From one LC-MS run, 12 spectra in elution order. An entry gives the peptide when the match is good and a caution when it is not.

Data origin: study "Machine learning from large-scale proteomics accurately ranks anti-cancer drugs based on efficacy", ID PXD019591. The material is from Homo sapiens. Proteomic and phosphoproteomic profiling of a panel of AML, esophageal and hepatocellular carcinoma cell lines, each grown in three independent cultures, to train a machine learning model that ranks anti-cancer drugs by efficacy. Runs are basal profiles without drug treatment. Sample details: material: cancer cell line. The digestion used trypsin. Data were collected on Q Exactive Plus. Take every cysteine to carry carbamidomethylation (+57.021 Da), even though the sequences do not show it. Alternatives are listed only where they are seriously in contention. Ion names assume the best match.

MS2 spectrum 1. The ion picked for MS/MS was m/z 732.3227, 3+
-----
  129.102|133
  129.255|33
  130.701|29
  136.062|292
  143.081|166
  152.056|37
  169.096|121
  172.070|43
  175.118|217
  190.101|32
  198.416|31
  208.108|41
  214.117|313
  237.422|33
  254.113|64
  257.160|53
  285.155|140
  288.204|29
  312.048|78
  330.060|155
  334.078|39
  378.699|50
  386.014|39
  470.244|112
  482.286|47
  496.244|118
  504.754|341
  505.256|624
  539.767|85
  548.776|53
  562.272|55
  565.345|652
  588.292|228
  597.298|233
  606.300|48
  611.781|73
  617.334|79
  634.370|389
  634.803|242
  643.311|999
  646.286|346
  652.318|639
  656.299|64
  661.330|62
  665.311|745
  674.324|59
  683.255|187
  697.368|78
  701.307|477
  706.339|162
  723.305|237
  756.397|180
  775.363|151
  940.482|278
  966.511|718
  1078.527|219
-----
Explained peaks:
143.081 b2
175.118 y1
214.117 b3
257.160 a4
285.155 b4
288.204 y2
482.286 y4
697.368 y6
706.339 y13^2+
966.511 y9
Call: AAAAAS(ph)SSSPSCTPATSQGHLR
Posterior probability: 35%
Competing matches: AAAAASSSS(ph)PSCTPATSQGHLR - 25%; AAAAASS(ph)SSPSCTPATSQGHLR - 20%; AAAAASSS(ph)SPSCTPATSQGHLR - 10%
Same sequence; the site is what is uncertain.

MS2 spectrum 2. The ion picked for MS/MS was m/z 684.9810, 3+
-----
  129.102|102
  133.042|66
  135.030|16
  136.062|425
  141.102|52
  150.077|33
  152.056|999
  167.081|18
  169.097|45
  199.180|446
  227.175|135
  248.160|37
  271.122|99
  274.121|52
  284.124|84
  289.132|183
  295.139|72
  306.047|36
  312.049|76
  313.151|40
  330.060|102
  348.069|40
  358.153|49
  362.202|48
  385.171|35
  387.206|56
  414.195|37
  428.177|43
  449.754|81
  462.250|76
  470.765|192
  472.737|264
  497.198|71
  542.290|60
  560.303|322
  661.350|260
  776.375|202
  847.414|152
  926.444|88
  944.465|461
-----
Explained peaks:
129.102 y1-H2O
133.042 C(cam) immonium
141.102 internal PA-CO
169.097 internal PA
199.180 a2
227.175 b2
248.160 y2
274.121 internal LC
284.124 internal DPA
289.132 internal CK
295.139 internal PQS-H2O
313.151 internal PQS
362.202 y3
385.171 internal PADT
387.206 b3
414.195 internal TPTN
428.177 internal PQSD
472.737 y9^2+
542.290 y5-H2O
560.303 y5
661.350 y6
776.375 y7
847.414 y8
944.465 y9
Call: ILCKS(ph)PQSDPADTPTNTK
Posterior probability: 70%
Competing matches: ILCKSPQS(ph)DPADTPTNTK - 30%
Same sequence; the site is what is uncertain.

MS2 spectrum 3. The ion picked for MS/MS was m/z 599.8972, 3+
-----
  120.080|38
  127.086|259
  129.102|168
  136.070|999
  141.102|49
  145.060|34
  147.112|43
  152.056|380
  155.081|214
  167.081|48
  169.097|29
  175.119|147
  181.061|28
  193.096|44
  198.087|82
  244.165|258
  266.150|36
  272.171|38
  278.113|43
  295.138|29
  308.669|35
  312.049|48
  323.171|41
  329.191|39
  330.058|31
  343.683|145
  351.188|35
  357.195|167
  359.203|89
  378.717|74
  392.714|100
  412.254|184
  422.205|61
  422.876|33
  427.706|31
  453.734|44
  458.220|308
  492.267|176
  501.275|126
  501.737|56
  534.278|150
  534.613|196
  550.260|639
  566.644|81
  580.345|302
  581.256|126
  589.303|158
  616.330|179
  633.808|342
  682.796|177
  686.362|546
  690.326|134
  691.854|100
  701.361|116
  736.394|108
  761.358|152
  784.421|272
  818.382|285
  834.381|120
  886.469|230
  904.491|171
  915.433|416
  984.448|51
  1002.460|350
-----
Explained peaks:
145.060 a2
175.119 y1
272.171 y2
329.191 y3
343.683 y6^2+
453.734 y8-H3PO4^2+
589.303 y5
682.796 y12-H3PO4^2+
686.362 y6
Call: DGYGS(ph)PHHT(ph)PPYGPR
Posterior probability: 90%

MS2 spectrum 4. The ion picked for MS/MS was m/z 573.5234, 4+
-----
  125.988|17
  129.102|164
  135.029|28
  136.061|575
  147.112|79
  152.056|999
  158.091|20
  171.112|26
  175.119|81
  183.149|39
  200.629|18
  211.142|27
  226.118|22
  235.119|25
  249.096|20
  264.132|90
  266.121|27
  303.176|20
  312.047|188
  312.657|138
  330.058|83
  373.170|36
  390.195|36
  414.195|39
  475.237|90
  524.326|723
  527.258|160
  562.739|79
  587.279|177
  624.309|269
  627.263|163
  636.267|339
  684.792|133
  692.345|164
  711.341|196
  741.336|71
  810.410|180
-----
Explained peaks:
129.102 y1-H2O
147.112 y1
183.149 internal PL-CO
211.142 internal PL
235.119 internal PH
264.132 y4^2+
312.657 y5^2+
373.170 y3-NH3
390.195 y3
414.195 b4-H3PO4
527.258 y4
562.739 b9-H2O^2+
587.279 b10-H3PO4^2+
624.309 y5
627.263 b10-H2O^2+
636.267 b10^2+
684.792 b11^2+
692.345 b12-H3PO4^2+
711.341 y6
741.336 b12^2+
810.410 y7
Call: KSES(ph)PFRETEPLVSPHQDK
Posterior probability: 70%
Competing matches: KS(ph)ESPFRETEPLVSPHQDK - 25%; KSESPFRET(ph)EPLVSPHQDK - 5%
Same sequence; the site is what is uncertain.

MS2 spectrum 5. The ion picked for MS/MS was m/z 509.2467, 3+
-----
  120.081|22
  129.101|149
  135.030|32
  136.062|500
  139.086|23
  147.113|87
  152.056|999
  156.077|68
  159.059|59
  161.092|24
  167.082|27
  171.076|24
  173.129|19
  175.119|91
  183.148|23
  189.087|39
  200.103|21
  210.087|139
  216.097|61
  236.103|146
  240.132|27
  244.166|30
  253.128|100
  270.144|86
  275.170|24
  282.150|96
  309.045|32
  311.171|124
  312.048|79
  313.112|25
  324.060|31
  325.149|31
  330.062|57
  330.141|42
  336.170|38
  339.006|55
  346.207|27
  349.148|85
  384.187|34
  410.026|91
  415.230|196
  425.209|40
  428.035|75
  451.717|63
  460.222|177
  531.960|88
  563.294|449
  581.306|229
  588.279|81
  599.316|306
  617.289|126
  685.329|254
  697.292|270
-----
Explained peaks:
129.101 y1-H2O
147.113 y1
161.092 a2
171.076 b2-H2O
189.087 b2
270.144 b3-H2O
275.170 y2
330.141 internal SQN
346.207 y3
349.148 y6^2+
415.230 y4-H2O
599.316 y6-H3PO4
617.289 b6
697.292 y6
Call: TSVSQNVIPS(ph)SAQK
Posterior probability: 45%
Competing matches: TSVSQNVIPSS(ph)AQK - 45%
Same sequence; the site is what is uncertain.

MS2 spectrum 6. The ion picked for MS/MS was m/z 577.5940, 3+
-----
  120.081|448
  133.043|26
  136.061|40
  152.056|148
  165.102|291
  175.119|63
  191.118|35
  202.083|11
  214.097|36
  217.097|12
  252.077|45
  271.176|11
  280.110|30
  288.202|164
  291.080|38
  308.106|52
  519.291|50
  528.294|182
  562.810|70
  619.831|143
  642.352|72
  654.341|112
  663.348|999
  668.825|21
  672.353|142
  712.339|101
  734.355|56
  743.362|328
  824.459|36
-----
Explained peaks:
120.081 F immonium
133.043 C(cam) immonium
175.119 y1
202.083 internal SN
271.176 y2-NH3
280.110 a2
288.202 y2
308.106 b2
519.291 y10-H3PO4^2+
562.810 y11-H3PO4^2+
619.831 y12-H3PO4^2+
642.352 y6
663.348 y13-H3PO4^2+
668.825 y12^2+
712.339 y13^2+
743.362 y14-H3PO4^2+
824.459 y8-H3PO4
Call: FCSNSGRLS(ph)GPAELR
Posterior probability: 85%
Competing matches: FCSNS(ph)GRLSGPAELR - 15%
Same sequence; the site is what is uncertain.

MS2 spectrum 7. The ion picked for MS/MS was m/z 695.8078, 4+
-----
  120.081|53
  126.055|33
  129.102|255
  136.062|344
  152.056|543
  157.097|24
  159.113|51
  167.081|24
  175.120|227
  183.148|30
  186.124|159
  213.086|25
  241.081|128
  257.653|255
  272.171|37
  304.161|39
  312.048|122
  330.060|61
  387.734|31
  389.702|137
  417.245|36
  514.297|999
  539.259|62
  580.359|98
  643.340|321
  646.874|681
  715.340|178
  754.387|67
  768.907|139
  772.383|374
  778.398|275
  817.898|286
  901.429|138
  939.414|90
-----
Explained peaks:
159.113 a2
175.120 y1
186.124 internal GK
213.086 internal PD
257.653 y4^2+
304.161 y2
417.245 y3
514.297 y4
643.340 y5
715.340 b7
772.383 y6
901.429 y7
Call: VSMGKPDPLRDS(ph)GTDDQEEEPLER
Posterior probability: 55%
Competing matches: VSMGKPDPLRDSGT(ph)DDQEEEPLER - 30%; another sequence or form - 15%
Same sequence; the site is what is uncertain.

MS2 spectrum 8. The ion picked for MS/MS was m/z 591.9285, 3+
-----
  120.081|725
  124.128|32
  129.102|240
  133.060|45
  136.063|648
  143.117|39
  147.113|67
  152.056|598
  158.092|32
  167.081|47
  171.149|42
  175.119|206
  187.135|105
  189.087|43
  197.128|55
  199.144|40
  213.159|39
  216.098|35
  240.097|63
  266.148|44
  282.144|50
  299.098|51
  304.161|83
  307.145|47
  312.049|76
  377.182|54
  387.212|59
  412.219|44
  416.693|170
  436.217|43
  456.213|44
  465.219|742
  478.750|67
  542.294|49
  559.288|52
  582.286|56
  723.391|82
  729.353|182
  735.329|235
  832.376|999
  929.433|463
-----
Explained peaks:
120.081 F immonium
158.092 y1-NH3
175.119 y1
189.087 b2
216.098 internal SQ
282.144 internal PPS
304.161 y2
416.693 y7^2+
456.213 y8-H2O^2+
465.219 y8^2+
735.329 y6
832.376 y7
929.433 y8
Call: TSSLT(ph)QFPPSQSEER
Posterior probability: 50%
Competing matches: TSS(ph)LTQFPPSQSEER - 35%; another sequence or form - 15%
Same sequence; the site is what is uncertain.

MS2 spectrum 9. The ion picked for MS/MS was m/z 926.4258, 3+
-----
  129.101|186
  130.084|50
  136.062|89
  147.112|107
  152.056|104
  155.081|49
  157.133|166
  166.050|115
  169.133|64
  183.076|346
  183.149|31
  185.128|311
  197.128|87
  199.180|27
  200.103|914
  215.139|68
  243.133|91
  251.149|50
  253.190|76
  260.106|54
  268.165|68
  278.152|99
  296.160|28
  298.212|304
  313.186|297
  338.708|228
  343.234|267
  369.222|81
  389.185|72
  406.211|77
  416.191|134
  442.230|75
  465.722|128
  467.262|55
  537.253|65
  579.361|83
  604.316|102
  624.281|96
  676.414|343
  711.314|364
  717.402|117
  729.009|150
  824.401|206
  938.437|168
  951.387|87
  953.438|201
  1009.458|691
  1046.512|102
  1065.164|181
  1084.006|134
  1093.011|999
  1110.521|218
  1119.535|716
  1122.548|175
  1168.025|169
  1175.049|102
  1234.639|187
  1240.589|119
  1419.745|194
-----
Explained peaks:
129.101 y1-H2O
130.084 y1-NH3
147.112 y1
183.076 b2-NH3
200.103 b2
278.152 y2
296.160 b3-NH3
313.186 b3
389.185 y3-NH3
406.211 y3
442.230 b4
467.262 internal PLQQ
537.253 y4
604.316 internal PLQQH
624.281 y5
711.314 y6
717.402 internal PLQQHL
824.401 y7
953.438 y8
1119.535 y19-H3PO4^2+
1240.589 y21-H3PO4^2+
Call: AQLEPLQQHLQDS(ph)QQEISSMQMK
Posterior probability: 99%

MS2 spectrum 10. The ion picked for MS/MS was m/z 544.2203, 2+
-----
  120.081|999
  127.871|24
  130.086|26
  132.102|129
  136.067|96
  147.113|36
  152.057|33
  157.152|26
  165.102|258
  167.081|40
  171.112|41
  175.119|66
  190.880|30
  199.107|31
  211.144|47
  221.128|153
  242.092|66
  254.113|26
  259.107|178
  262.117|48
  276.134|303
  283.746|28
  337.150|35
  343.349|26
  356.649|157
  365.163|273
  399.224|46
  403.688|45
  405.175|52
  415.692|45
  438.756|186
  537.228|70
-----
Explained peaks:
120.081 F immonium
132.102 y1
171.112 internal PT-CO
199.107 internal PT
259.107 b2-NH3
276.134 b2
399.224 y4-H3PO4
405.175 b3
Call: FQEADS(ph)PTL
Posterior probability: 90%
Competing matches: FQEADSPT(ph)L - 5%
Same sequence; the site is what is uncertain.

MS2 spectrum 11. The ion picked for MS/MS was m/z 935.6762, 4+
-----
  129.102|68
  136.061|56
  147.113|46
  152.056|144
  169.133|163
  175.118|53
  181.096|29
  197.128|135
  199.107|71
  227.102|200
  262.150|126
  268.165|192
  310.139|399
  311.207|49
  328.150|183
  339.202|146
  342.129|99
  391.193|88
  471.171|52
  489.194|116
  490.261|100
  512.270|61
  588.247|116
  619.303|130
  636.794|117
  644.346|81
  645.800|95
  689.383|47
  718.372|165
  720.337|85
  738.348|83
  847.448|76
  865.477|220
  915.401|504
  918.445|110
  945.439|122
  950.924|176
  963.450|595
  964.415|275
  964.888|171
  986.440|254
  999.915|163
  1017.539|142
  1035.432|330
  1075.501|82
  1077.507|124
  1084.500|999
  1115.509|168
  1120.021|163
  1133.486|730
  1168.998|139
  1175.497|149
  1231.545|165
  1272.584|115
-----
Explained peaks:
169.133 internal PV-CO
175.118 y1
197.128 internal PV
199.107 internal PE-CO
227.102 internal PE
262.150 y2
268.165 internal APV
310.139 internal PET-H2O
328.150 internal PET
339.202 internal APVA
391.193 y3
471.171 internal PEED
490.261 y4
512.270 internal PETLA
619.303 y5
636.794 b12-H2O^2+
645.800 b12^2+
718.372 y6
720.337 b6-H2O
738.348 b6
865.477 b9-H3PO4
915.401 y16-H3PO4^2+
918.445 y8
945.439 b9-H2O
950.924 y17-H3PO4^2+
963.450 b9
986.440 y18-H3PO4^2+
999.915 y17^2+
1035.432 y18^2+
1084.500 y20-H3PO4^2+
1120.021 y21-H3PO4^2+
1133.486 y20^2+
1168.998 y21^2+
1231.545 y11-H3PO4
1272.584 b12-H2O
Call: KLTVDT(ph)PGAPETLAPVAAPEEDKDS(ph)EAEVEVESR
Posterior probability: 55%
Competing matches: KLT(ph)VDTPGAPETLAPVAAPEEDKDS(ph)EAEVEVESR - 35%
Same sequence; the site is what is uncertain.

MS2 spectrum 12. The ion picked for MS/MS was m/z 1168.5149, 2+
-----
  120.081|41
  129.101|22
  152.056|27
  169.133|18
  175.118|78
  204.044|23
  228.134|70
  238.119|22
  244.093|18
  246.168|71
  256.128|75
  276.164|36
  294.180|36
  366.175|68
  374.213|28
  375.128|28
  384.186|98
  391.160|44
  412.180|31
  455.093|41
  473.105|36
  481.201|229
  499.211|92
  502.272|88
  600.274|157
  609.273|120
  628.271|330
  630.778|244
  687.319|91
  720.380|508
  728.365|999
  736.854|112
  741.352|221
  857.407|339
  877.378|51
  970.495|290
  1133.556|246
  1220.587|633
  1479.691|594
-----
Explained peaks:
120.081 F immonium
175.118 y1
228.134 internal VQ
244.093 internal QD
256.128 b3-H3PO4
374.213 y3
384.186 b4-H3PO4
391.160 internal QDF
499.211 b5-H3PO4
502.272 y4
728.365 y6
857.407 y7
970.495 y8
1133.556 y9
1220.587 y10
1479.691 y12
Call: S(ph)SVQDFICVSYLEPEQQAR
Posterior probability: 70%
Competing matches: SS(ph)VQDFICVSYLEPEQQAR - 30%
Same sequence; the site is what is uncertain.